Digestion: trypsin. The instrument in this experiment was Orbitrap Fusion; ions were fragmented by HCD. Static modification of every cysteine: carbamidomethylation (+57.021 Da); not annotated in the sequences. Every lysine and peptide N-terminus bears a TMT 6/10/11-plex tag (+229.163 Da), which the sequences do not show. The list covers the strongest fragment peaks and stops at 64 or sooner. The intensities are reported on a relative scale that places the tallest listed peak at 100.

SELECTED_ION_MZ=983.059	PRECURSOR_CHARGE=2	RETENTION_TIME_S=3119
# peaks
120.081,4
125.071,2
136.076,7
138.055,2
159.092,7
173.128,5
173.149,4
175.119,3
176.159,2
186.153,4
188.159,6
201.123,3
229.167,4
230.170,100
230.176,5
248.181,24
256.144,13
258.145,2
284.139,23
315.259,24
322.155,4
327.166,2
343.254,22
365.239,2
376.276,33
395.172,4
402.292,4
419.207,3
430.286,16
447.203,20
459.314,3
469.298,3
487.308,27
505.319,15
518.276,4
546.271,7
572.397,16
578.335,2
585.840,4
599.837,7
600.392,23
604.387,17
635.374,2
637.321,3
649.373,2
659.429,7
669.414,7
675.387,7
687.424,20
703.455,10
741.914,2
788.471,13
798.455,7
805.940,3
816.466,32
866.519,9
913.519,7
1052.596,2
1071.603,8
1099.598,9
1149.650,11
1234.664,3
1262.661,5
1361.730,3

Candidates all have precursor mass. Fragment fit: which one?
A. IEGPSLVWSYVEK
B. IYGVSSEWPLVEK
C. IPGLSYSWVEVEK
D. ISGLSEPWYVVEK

The peptide is ISGLSEPWYVVEK (D). b and y ion matches: 5 for A, 5 for B, 5 for C and 17 for D.

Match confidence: very high, 99%
Fragment annotation:
230.170,intact tag
376.276,y(1)
816.466,b(6)
487.308,b(3)
315.259,a(1)
600.392,b(4)
284.139,int. PW
343.254,b(1)
687.424,b(5)
447.203,int. PWY
604.387,y(3)
572.397,a(4)
430.286,b(2)
505.319,y(2)
788.471,a(6)
256.144,int. PW-CO
1149.650,y(7)
703.455,y(4)
1099.598,b(8)
866.519,y(5)
1071.603,a(8)
546.271,int. PWYV
913.519,b(7)
669.414,b(5)-H2O
136.076,imm. Y
159.092,imm. W
798.455,b(6)-H2O
659.429,a(5)
173.128,int. LS-CO
1262.661,b(9)
402.292,a(2)
1234.664,a(9)
201.123,int. LS
459.314,a(3)
1361.730,b(10)
469.298,b(3)-H2O
1052.596,y(6)
258.145,int. SGL